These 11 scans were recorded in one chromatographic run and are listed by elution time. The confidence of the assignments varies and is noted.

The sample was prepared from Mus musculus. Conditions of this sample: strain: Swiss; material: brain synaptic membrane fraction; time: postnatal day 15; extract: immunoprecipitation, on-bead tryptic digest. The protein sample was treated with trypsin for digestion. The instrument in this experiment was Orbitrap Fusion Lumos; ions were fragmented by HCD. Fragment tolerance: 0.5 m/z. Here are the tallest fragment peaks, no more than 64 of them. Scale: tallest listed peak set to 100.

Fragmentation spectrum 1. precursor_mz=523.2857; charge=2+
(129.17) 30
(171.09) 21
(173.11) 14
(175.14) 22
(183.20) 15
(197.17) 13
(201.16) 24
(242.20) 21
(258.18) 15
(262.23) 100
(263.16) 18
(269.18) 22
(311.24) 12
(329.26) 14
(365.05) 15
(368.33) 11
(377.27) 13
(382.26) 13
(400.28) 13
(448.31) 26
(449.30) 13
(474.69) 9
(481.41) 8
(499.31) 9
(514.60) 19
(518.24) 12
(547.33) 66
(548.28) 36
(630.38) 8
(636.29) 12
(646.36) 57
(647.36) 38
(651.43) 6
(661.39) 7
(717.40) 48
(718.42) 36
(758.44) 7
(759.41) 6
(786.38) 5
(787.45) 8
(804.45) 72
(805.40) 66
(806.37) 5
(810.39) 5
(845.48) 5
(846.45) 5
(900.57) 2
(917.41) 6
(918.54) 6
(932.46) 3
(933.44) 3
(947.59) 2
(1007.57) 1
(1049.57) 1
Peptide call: QLSDADKLR
How sure: 0.70
Runners-up: QLSADDKLR (0.30)
Peak assignments for the first candidate:
804.45,y_7+
717.40,y_6+
175.14,y_1+
242.20,b_2+
514.60,p-H2O++
329.26,b_3+
311.24,b_3-H2O+
630.38,b_6+
787.45,y_7-NH3+
758.44,b_7+
917.41,y_8+
786.38,y_7-H2O+
900.57,y_8-NH3+

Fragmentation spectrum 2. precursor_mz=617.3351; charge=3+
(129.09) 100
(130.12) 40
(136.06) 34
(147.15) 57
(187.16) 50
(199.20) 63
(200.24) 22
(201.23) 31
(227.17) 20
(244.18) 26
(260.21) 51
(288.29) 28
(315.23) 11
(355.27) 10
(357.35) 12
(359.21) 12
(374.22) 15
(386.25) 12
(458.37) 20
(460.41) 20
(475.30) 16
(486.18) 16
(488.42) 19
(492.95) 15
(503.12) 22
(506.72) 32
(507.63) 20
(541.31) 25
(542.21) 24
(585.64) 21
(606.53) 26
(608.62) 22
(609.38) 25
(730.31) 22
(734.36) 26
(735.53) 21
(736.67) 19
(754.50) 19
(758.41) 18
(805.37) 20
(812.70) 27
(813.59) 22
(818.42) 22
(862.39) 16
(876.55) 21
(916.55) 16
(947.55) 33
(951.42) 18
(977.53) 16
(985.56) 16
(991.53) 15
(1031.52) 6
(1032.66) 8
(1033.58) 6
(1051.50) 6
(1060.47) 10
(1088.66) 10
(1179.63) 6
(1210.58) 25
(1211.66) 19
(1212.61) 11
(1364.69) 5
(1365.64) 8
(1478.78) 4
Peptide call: LLGKEVPEHITEEDLK
How sure: 0.99
Bonds covered: 8 of 15 | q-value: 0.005 | Protein match: tRNA methyltransferase 10 homolog C (Trmt10c, Q3UFY8)
Peak assignments:
129.09,y_1-H2O+
199.20,a_2+
147.15,y_1+
260.21,y_2+
812.70,y_14++
734.36,y_6+
541.31,b_5+
609.38,b_11++
1210.58,y_10+
227.17,b_2+
1211.66,y_10+ isotope
985.56,b_9-H2O+
486.18,y_4-H2O+
492.95,y_8++

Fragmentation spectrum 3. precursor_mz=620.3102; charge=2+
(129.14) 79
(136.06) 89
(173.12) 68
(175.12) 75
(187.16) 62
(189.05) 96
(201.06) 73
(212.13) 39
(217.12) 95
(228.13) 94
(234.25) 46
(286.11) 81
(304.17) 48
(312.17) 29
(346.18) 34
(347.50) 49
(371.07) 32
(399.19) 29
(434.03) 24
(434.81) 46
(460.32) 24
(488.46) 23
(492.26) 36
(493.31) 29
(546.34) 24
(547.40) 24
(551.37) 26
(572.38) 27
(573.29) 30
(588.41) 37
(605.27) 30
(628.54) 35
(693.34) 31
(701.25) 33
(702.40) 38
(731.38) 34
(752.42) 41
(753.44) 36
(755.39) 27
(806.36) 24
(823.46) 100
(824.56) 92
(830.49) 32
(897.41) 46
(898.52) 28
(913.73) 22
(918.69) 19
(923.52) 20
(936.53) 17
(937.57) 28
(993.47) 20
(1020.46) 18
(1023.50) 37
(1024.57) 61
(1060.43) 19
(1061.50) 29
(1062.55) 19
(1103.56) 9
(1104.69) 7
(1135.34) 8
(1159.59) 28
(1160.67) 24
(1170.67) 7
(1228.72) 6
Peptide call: SESIAFIEESK
How sure: 0.99
Bonds covered: 7 of 10 | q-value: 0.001 | Protein match: Nitric oxide synthase 1 (Nos1, Q9Z0J4)
Peak assignments:
823.46,y_7+
189.05,a_2+
217.12,b_2+
286.11,b_3-H2O+
129.14,y_1-H2O+
304.17,b_3+
234.25,y_2+
752.42,y_6+
1023.50,y_9+
492.26,y_4+
605.27,y_5+
399.19,b_4-H2O+
806.36,y_7-NH3+
936.53,y_8+

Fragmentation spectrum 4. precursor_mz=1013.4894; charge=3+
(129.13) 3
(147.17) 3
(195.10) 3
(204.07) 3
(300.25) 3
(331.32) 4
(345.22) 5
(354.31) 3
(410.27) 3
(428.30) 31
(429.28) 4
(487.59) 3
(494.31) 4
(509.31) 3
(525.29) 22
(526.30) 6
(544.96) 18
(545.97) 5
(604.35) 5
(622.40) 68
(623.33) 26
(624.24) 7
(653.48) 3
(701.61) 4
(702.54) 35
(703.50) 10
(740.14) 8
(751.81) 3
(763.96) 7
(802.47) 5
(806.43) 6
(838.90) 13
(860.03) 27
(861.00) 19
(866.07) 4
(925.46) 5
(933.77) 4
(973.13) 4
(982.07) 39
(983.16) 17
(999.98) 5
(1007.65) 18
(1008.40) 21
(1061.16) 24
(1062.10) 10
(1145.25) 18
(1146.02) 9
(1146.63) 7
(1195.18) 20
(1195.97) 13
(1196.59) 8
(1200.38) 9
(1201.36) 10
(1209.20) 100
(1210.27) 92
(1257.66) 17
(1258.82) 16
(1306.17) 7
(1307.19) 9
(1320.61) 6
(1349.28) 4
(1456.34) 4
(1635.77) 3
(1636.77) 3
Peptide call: MGRFPVREDLSDVTDEDTGPAQPPPPSK
How sure: 0.99
Bonds covered: 14 of 27 | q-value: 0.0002 | Protein match: Rab-like protein 6 (Rabl6, Q5U3K5)
Peak assignments:
1209.20,b_22++
622.40,y_6+
982.07,b_17++
702.54,b_12++
428.30,y_4+
860.03,b_15++
623.33,y_6+ isotope
1061.16,b_19++
525.29,y_5+
1145.25,b_21++
1007.65,p-H2O+++
544.96,b_9++
1257.66,b_23++
838.90,b_23+++
1306.17,b_24++
526.30,y_5+ isotope
1320.61,y_13+
604.35,y_6-H2O+
345.22,b_3+
802.47,b_14++
973.13,b_17-H2O++
429.28,y_4+ isotope
331.32,y_3+
1635.77,y_16+
410.27,y_4-H2O+
751.81,b_13++
129.13,y_1-H2O+
1636.77,y_16+ isotope
147.17,y_1+

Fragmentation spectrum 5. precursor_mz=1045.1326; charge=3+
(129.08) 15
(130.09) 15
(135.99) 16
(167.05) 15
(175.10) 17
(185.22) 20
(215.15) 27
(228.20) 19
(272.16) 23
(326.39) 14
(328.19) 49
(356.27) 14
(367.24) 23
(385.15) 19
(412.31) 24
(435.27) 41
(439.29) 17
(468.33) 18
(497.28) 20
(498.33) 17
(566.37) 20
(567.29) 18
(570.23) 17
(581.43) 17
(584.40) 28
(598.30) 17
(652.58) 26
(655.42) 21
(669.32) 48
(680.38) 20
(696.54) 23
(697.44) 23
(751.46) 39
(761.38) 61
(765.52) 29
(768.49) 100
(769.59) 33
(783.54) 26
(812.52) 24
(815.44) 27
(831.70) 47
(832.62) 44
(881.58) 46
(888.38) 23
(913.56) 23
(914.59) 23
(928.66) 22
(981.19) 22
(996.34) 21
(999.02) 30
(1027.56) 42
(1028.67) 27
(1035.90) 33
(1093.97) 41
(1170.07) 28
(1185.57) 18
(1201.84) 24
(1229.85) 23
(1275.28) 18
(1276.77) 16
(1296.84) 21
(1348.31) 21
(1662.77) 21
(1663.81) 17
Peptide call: VDIITEEM[+15.9949]PENALPSDEDDKDPNDPYR
How sure: 0.90
Bonds covered: 12 of 26 | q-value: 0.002 | Protein match: AP-3 complex subunit delta-1 (Ap3d1, O54774)
Peak assignments:
761.38,y_6+
328.19,b_3+
831.70,y_14++
1093.97,y_19++
435.27,y_3+
999.02,b_18-H2O++
215.15,b_2+
783.54,y_13++
697.44,y_18+++
888.38,y_15++
981.19,y_17++
1662.77,y_14+
1296.84,y_22++
175.10,y_1+
1663.81,y_14+ isotope
135.99,immonium Y

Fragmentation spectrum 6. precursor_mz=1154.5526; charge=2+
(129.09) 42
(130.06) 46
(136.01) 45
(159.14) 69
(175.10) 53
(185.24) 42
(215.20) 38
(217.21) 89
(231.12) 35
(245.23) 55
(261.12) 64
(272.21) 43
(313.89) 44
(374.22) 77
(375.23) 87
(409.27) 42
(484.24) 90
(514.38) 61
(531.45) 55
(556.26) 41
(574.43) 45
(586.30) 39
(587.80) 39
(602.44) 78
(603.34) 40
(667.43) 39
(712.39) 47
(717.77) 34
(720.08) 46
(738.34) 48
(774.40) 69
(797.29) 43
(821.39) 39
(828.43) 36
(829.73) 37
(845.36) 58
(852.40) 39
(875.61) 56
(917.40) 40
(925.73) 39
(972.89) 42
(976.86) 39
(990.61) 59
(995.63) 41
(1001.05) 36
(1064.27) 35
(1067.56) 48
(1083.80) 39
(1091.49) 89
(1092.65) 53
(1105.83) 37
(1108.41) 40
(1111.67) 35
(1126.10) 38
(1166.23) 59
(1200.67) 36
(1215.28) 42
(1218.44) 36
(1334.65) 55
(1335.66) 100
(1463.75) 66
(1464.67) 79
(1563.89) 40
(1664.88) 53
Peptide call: LMELSATVENETDTGDAGVSLR
How sure: 0.99
Bonds covered: 13 of 21 | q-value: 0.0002 | Protein match: Centrosomal protein of 170 kDa (Cep170, Q6A065)
Peak assignments:
217.21,a_2+
1091.49,y_11+
375.23,y_3+
602.44,y_6+
374.22,b_3+
774.40,y_8+
1463.75,y_14+
990.61,y_10+
845.36,b_8+
875.61,y_9+
1334.65,y_13+
531.45,y_5+
245.23,b_2+
1092.65,y_11+ isotope
175.10,y_1+
574.43,b_5+
556.26,b_5-H2O+
603.34,y_6+ isotope

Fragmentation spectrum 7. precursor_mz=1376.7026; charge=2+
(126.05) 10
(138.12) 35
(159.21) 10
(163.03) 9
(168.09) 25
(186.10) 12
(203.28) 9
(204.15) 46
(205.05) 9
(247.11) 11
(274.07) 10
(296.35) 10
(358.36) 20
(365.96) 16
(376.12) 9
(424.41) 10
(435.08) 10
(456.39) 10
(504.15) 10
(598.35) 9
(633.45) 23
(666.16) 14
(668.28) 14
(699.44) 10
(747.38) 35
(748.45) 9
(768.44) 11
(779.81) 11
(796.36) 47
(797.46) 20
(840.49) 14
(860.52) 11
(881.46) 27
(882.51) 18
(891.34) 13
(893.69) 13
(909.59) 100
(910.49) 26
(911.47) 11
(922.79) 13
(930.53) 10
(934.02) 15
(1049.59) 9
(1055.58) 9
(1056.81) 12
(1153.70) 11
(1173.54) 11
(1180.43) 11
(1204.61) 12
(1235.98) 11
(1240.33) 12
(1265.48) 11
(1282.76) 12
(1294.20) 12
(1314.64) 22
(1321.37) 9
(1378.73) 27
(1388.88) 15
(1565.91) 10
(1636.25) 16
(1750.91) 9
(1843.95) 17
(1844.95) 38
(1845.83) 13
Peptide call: KFVEEYIPTQEIQVTSIHWNYK
How sure: 0.90
Bonds covered: 8 of 21 | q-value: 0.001 | Protein match: Rab-like protein 6 (Rabl6, Q5U3K5)
Peak assignments:
909.59,b_7+
796.36,b_6+
747.38,y_5+
881.46,a_7+
910.49,b_7+ isotope
633.45,b_5+
358.36,b_3-NH3+
797.46,b_6+ isotope
1843.95,y_15+
1388.88,y_11+
922.79,y_15++
891.34,b_7-H2O+
768.44,a_6+
860.52,y_6+
424.41,y_3+
930.53,y_7-NH3+
504.15,b_4+
159.21,immonium W
748.45,y_5+ isotope

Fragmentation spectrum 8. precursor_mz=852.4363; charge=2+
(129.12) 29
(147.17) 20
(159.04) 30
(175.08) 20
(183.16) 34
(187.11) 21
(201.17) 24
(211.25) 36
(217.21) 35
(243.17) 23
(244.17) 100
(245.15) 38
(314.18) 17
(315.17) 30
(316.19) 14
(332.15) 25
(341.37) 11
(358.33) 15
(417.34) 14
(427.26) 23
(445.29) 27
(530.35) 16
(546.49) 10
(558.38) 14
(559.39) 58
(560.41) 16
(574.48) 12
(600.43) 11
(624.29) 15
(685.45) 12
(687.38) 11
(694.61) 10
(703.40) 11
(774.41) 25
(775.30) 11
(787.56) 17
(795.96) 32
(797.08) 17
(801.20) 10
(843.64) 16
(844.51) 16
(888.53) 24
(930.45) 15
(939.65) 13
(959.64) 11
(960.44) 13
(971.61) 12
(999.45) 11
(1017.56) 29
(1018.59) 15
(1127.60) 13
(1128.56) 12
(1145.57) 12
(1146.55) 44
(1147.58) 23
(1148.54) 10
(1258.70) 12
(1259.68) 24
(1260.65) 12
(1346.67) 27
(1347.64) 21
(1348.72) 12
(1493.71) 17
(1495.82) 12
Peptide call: LPFSLEENGGTPFAPK
How sure: 0.99
Bonds covered: 12 of 15 | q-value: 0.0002 | Protein match: Erythrocyte membrane protein band 4.1 like 4b (Epb41l4b, A2ALK6)
Peak assignments:
244.17,y_2+
559.39,y_5+
1146.55,y_11+
211.25,b_2+
183.16,a_2+
795.96,y_15++
315.17,y_3+
129.12,y_1-H2O+
1017.56,y_10+
445.29,b_4+
1346.67,y_13+
774.41,y_8+
888.53,y_9+
1259.68,y_12+
427.26,b_4-H2O+
1147.58,y_11+ isotope
1347.64,y_13+ isotope
147.17,y_1+
1493.71,y_14+
843.64,p-H2O++
560.41,y_5+ isotope
530.35,a_5+
1018.59,y_10+ isotope
930.45,b_8+
358.33,b_3+
417.34,a_4+
558.38,b_5+
1127.60,b_11-H2O+
1260.65,y_12+ isotope
1145.57,b_11+
775.30,y_8+ isotope
687.38,b_6+

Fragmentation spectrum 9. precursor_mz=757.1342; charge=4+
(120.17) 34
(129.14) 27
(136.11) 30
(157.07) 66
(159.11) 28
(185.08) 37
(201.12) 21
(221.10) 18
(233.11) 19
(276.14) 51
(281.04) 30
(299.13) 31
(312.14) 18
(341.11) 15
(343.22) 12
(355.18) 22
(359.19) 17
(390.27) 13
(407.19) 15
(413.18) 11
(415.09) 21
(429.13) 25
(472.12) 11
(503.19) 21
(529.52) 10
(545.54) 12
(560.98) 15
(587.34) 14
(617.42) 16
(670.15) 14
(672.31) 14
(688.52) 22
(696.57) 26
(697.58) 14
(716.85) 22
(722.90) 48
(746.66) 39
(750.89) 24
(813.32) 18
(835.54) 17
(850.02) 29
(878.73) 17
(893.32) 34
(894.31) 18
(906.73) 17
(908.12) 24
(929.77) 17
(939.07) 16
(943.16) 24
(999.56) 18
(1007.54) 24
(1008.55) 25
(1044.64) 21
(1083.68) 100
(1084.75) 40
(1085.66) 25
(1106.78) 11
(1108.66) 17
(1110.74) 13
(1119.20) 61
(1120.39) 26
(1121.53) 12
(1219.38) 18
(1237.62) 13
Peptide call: ALFQETVAPAIEKDFKEGTFDANNLEK
How sure: 0.98
Bonds covered: 13 of 26 | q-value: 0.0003 | Protein match: Large ribosomal subunit protein mL41 (Mrpl41, Q9CQN7)
Peak assignments:
1083.68,y_19++
157.07,a_2+
1119.20,y_20++
276.14,y_2+
722.90,y_19+++
746.66,y_20+++
185.08,b_2+
120.17,immonium F
129.14,y_1-H2O+
943.16,y_16++
688.52,y_6+
503.19,y_4+
999.56,y_17++
813.32,y_22+++
1219.38,y_22++
1108.66,y_10+
878.73,y_15++
617.42,y_5+
672.31,b_6-H2O+
1237.62,y_11+

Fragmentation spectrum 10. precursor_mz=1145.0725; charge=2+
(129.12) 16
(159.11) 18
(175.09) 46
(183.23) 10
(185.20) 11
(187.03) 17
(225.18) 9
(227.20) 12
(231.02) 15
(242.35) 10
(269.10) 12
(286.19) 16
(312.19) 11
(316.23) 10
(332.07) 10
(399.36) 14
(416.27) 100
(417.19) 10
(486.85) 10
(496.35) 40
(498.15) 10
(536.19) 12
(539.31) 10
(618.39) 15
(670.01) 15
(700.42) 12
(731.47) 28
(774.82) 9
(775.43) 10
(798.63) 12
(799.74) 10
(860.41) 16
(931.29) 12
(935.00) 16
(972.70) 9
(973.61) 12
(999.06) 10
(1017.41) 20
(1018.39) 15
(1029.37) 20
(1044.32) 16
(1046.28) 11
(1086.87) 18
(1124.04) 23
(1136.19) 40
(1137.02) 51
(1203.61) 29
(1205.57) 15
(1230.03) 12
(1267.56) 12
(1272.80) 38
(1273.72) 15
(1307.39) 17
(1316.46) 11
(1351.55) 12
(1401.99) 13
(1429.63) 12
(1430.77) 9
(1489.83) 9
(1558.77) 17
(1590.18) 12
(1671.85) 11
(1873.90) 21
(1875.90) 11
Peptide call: [-17.0265]-QLRDGFTSEGEILEISDIQR
How sure: 0.99
Bonds covered: 11 of 19 | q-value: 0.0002 | Protein match: IgLON family member 5 (Iglon5, Q8HW98)
Peak assignments:
416.27,y_3+
1137.02,p-NH3++
175.09,y_1+
496.35,b_4+
1136.19,p-H2O++
1272.80,y_11+
1203.61,b_11+
731.47,y_6+
1873.90,b_17+
1017.41,b_9+
1558.77,b_14+
860.41,y_7+ or a_8+
286.19,y_2-NH3+
618.39,y_5+
1273.72,y_11+ isotope
1018.39,b_9+ isotope
399.36,y_3-NH3+
973.61,y_8+
1429.63,b_13+
700.42,b_6+
536.19,b_5-NH3+
1671.85,b_15+
417.19,y_3+ isotope
225.18,b_2+
1430.77,b_13+ isotope

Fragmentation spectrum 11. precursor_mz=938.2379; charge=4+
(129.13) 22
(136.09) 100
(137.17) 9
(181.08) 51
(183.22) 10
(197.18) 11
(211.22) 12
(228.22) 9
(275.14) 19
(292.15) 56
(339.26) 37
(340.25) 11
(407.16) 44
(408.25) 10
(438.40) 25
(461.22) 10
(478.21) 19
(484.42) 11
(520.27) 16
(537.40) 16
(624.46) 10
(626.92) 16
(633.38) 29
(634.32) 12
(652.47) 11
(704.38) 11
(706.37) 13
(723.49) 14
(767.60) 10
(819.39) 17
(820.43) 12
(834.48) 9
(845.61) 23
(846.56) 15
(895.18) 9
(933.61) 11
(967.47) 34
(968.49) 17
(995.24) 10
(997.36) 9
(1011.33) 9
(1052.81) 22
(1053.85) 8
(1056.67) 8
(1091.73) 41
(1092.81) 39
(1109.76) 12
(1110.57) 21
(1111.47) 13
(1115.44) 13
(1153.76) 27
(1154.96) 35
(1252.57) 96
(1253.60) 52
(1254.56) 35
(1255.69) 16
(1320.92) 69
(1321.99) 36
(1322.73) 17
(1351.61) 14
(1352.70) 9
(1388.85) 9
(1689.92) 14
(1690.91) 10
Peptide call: YQDAPGVEHIPVVQIDLSVPLKVPGMPMSDQYVK
How sure: 0.90
Bonds covered: 15 of 33 | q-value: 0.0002 | Protein match: AP-3 complex subunit delta-1 (Ap3d1, O54774)
Peak assignments:
136.09,immonium Y
1252.57,y_11+
1320.92,y_24++
292.15,b_2+
1253.60,y_11+ isotope
407.16,b_3+
1091.73,y_30+++
967.47,y_8+
1153.76,y_32+++
845.61,y_15++
1052.81,y_19++
129.13,y_1-H2O+
1110.57,b_10+
478.21,b_4+
275.14,b_2-NH3+
968.49,y_8+ isotope
626.92,y_11++
520.27,y_4-NH3+
537.40,y_4+
1689.92,y_15+
1351.61,y_12+
1111.47,b_10+ isotope
1115.44,y_31+++
484.42,y_8++
652.47,y_5+
461.22,b_4-NH3+
1690.91,y_15+ isotope
767.60,b_14++
408.25,b_3+ isotope
995.24,y_18++
228.22,y_2-H2O+
1352.70,y_12+ isotope
895.18,y_16++
997.36,b_9+